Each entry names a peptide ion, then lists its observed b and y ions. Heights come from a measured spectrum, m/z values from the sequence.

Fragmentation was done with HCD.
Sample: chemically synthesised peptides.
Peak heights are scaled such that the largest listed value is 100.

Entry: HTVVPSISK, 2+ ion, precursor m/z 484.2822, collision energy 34
830.498 | 23 y(8)
821.452 | 2 b(8)
734.420 | 5 b(7)
729.451 | 19 y(7)
630.382 | 17 y(6)
621.336 | 19 b(6)
534.303 | 2 b(5)
531.314 | 100 y(5)
437.251 | 49 b(4)
434.261 | 6 y(4)
365.229 | 1 y(7)^2+
347.229 | 12 y(3)
338.182 | 21 b(3)
267.655 | 2 b(5)^2+
239.114 | 52 b(2)
234.145 | 70 y(2)
147.113 | 29 y(1)

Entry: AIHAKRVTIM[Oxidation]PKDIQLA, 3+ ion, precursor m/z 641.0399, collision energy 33
1137.656 | 26 b(10)
990.621 | 16 b(9)
916.532 | 3 b(16)^2+
877.537 | 5 b(8)
868.996 | 11 y(15)^2+
859.990 | 51 b(15)^2+
800.466 | 24 y(14)^2+
795.961 | 49 b(14)^2+
784.456 | 11 y(7)
776.489 | 6 b(7)
764.948 | 12 y(13)^2+
739.419 | 70 b(13)^2+
681.906 | 19 b(12)^2+
677.421 | 4 b(6)
617.858 | 13 b(11)^2+
569.332 | 100 b(10)^2+
521.319 | 7 b(5)
495.814 | 17 b(9)^2+
444.282 | 1 y(4)
439.272 | 9 b(8)^2+
393.224 | 23 b(4)
388.748 | 2 b(7)^2+
339.214 | 5 b(6)^2+
331.198 | 8 y(3)
322.187 | 87 b(3)
203.139 | 88 y(2)
185.128 | 13 b(2)

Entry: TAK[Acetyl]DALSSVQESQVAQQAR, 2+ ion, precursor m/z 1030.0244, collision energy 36
1530.787 | 43 y(14)
1417.703 | 100 y(13)
1330.671 | 65 y(12)
1243.639 | 38 y(11)
1144.571 | 97 y(10)
1016.512 | 32 y(9)
887.469 | 48 y(8)
672.379 | 11 y(6)
573.310 | 56 y(5)
529.262 | 10 b(5)
502.273 | 15 y(4)
458.225 | 13 b(4)
343.198 | 33 b(3)
246.156 | 11 y(2)
175.119 | 13 y(1)
173.092 | 8 b(2)

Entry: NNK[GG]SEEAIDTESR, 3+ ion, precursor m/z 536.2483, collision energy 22
1000.469 | 2 b(8)
887.385 | 43 b(7)
816.348 | 8 b(6)
791.389 | 8 y(7)
720.352 | 23 y(6)
687.306 | 3 b(5)
608.776 | 3 b(10)^2+
607.268 | 100 y(5)
568.757 | 2 y(10)^2+
558.252 | 7 b(9)^2+
525.241 | 1 y(9)^2+
500.738 | 9 b(8)^2+
492.241 | 28 y(4)
471.231 | 5 b(3)
460.720 | 2 y(8)^2+
444.196 | 24 b(7)^2+
408.678 | 6 b(6)^2+
396.198 | 3 y(7)^2+
391.194 | 6 y(3)
360.680 | 13 y(6)^2+
304.138 | 4 y(5)^2+
262.151 | 4 y(2)
246.624 | 2 y(4)^2+
229.093 | 5 b(2)
175.119 | 1 y(1)

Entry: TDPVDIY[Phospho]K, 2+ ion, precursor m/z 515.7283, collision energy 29
929.402 | 1 y(7)
814.375 | 44 y(6)
717.322 | 14 y(5)
618.253 | 34 y(4)
503.227 | 6 y(3)
465.204 | 2 y(7)^2+
407.691 | 100 y(6)^2+
390.142 | 7 y(2)
314.135 | 2 b(3)
217.082 | 14 b(2)
147.113 | 2 y(1)

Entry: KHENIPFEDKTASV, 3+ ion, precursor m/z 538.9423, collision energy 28
1110.521 | 1 b(9)
995.495 | 2 b(8)
993.489 | 21 y(9)
896.436 | 22 y(8)
866.452 | 4 b(7)
749.368 | 46 y(7)
743.862 | 2 y(13)^2+
705.854 | 8 b(12)^2+
670.336 | 2 b(11)^2+
622.331 | 55 b(5)
620.325 | 19 y(6)
553.790 | 2 y(10)^2+
509.247 | 10 b(4)
505.298 | 4 y(5)
498.251 | 15 b(8)^2+
497.248 | 100 y(9)^2+
433.730 | 12 b(7)^2+
395.204 | 3 b(3)
375.187 | 2 y(7)^2+
360.195 | 28 b(6)^2+
311.669 | 11 b(5)^2+
266.161 | 5 b(2)
255.127 | 2 b(4)^2+
205.118 | 11 y(2)
118.086 | 11 y(1)

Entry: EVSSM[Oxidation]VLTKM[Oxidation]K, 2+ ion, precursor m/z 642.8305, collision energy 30
1056.543 | 62 y(9)
969.511 | 18 y(8)
882.479 | 17 y(7)
735.443 | 25 y(6)
649.286 | 14 b(6)
636.375 | 39 y(5)
578.309 | 12 y(10)^2+
550.218 | 9 b(5)
528.775 | 100 y(9)^2+
523.291 | 43 y(4)
485.259 | 21 y(8)^2+
441.743 | 9 y(7)^2+
422.243 | 11 y(3)
316.150 | 9 b(3)
294.148 | 34 y(2)
229.118 | 42 b(2)
147.113 | 32 y(1)

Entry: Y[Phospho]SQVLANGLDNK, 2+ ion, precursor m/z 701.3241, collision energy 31
943.521 | 42 y(9)
913.382 | 3 b(8)
844.452 | 100 y(8)
742.317 | 4 b(6)
731.368 | 80 y(7)
671.280 | 11 b(5)
660.331 | 32 y(6)
558.196 | 37 b(4)
546.288 | 29 y(5)
489.267 | 6 y(4)
459.128 | 76 b(3)
376.183 | 21 y(3)
331.069 | 41 b(2)
261.156 | 27 y(2)
147.113 | 13 y(1)

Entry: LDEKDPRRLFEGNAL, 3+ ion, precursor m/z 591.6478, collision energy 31
830.426 | 5 y(14)^2+
821.421 | 4 b(14)^2+
785.902 | 4 b(13)^2+
772.913 | 4 y(13)^2+
601.283 | 28 b(5)
586.830 | 100 y(10)^2+
486.256 | 4 b(4)
358.161 | 1 b(3)
229.118 | 3 b(2)
203.139 | 1 y(2)
132.102 | 4 y(1)